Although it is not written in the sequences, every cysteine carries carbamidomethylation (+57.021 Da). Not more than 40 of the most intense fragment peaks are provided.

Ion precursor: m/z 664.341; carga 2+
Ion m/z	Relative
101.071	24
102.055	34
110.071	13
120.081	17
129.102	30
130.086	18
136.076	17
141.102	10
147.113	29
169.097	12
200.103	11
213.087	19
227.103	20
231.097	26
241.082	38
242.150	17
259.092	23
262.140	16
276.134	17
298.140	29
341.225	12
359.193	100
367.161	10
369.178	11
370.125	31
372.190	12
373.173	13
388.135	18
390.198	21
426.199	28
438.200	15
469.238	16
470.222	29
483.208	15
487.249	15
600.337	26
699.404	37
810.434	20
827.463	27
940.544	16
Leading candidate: EEELQVIQPDK
Match probability: 99%
Modified residues: none
Formula: C57H94N14O22
Monoisotopic mass: 1326.6667 Da
Intensity explained: 70%
Backbone bonds with an ion: 9 of 10
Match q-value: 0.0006
Neutral mass: 1326.667 Da
Peptide ends: one end was not made by the enzyme
Order not fixed by the main ion series: none
Ion assignments: {"imm Q": 101.071, "a1": 102.055, "y1-H2O": 129.102, "y1-NH3": 130.086, "y1": 147.113, "int(PD)": 213.087, "a2": 231.097, "b2-H2O": 241.082, "int(LQ)": 242.150, "b2": 259.092, "y2": 262.140, "y3": 359.193, "b3-H2O": 370.125, "b3": 388.135, "y4-H2O": 469.238, "y4-NH3": 470.222, "b4-H2O": 483.208, "y4": 487.249, "y5": 600.337, "y6": 699.404, "y7-NH3": 810.434, "y7": 827.463, "y8": 940.544}

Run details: Organism: Homo sapiens. Peptides were produced with trypsin as the protease. The technique used to fragment the peptides was HCD.